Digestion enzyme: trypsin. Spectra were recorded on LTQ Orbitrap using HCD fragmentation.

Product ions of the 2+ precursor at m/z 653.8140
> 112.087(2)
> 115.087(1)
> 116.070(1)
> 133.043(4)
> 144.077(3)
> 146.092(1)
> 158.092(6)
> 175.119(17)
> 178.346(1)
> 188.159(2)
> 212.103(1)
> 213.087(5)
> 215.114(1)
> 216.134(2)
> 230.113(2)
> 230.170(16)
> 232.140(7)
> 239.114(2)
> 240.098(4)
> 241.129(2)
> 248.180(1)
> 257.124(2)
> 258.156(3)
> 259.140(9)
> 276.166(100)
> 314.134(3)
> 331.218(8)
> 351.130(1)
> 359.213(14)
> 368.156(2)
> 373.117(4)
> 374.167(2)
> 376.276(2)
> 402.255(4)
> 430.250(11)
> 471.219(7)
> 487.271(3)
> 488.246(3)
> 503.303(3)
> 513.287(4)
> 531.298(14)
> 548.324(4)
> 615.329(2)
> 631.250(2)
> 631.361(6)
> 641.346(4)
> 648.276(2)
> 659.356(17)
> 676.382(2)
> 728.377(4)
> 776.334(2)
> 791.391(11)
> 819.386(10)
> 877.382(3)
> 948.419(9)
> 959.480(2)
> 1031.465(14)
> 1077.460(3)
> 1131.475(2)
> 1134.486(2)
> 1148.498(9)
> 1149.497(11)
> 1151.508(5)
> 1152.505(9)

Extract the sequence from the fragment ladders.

The precursor's neutral mass is 1305.613 Da, given m/z 653.8140 and charge 2+.

y series (read from the C-terminus; start 19.018, water plus a proton):
y1 175.119: +156.101 = R
y2 276.166: +101.047 = T
y4 488.246: +212.080 = possibly D + P (order not shown)
y5 648.276: +160.030 = C(+57.02)
y6 776.334: +128.058 = Q
y7 877.382: +101.048 = T
y8 948.419: +71.037 = A
Difference between MH+ and the last y ion: 358.20 = E with the terminal +229.16

b series, read from the N-terminus, starting from a proton (1.007):
b1 359.213: +358.206 = E with the terminal +229.16
b2 430.250: +71.037 = A
b3 531.298: +101.048 = T
b4 659.356: +128.058 = Q
b5 819.386: +160.030 = C(+57.02)
b7 1031.465: +212.079 = possibly D + P (order not shown)
Taking water and the last b ion from MH+ leaves 257.15 = possibly R + T (order not shown)

That gives (tmt)-EATQC(cam)<212.079>TR; these steps do not settle the rest.

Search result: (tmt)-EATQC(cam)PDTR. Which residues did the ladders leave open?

212.079: PD, 212.080 by calculation
The peptide's calculated mass is 1305.619 Da.

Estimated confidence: 0.99
Peak identities: 276.166 [y2], 175.119 [y1], 659.356 [b4], 230.170 [whole tag], 1031.465 [b7], 359.213 [b1], 531.298 [b3], 791.391 [a5], 430.250 [b2], 819.386 [b5], 259.140 [y2-NH3], 948.419 [y8], 331.218 [a1], 471.219 [y4-NH3], 158.092 [y1-NH3], 631.361 [a4], 213.087 [int(PD)], 133.043 [imm. C(cam)], 513.287 [b3-H2O], 402.255 [a2], 641.346 [b4-H2O], 373.117 [int(C(cam)PD)], 488.246 [y4], 877.382 [y7], 503.303 [a3], 258.156 [y2-H2O], 314.134 [int(PDT)], 648.276 [y5], 631.250 [y5-NH3], 374.167 [y3-NH3], 112.087 [imm. R-NH3], 776.334 [y6], 230.113 [int(TQ)], 212.103 [int(TQ-H2O)]